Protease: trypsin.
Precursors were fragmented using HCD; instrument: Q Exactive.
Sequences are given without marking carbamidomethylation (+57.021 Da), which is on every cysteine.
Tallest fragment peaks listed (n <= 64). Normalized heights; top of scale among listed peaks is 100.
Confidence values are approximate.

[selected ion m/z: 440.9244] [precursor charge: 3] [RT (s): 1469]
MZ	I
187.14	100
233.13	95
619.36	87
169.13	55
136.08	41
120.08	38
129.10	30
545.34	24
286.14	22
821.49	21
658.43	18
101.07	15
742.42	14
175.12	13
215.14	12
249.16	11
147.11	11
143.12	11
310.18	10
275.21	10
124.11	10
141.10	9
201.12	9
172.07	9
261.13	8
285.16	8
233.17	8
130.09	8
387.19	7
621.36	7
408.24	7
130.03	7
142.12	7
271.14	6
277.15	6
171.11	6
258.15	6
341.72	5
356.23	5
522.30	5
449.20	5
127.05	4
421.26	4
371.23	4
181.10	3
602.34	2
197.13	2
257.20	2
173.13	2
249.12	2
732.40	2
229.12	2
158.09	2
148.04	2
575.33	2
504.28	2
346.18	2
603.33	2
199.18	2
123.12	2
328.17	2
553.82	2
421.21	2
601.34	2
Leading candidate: TLGDIYLGNVKK, 0.99
Formula: C60H101N15O18
Mass error: +4.9 ppm
Cleavages seen: 7 of 11
Residues whose order the peaks leave open: T1-L2, G3-D4, G8-V10
Peak annotations:
- 147.11: y1+
- 275.21: y2+
- 545.34: y5+
- 658.43: y6+
- 821.49: y7+
- 553.82: y10++
- 215.14: b2+
- 387.19: b4+
- 129.10: y1-H2O+
- 130.09: y1-NH3+
- 257.20: y2-H2O+
- 197.13: b2-H2O+
- 187.14: a2+
- 271.14: int(GNV)
- 285.16: int(LGN)
- 286.14: int(LGD)
- 449.20: int(GDIY)
- 136.08: imm(Y)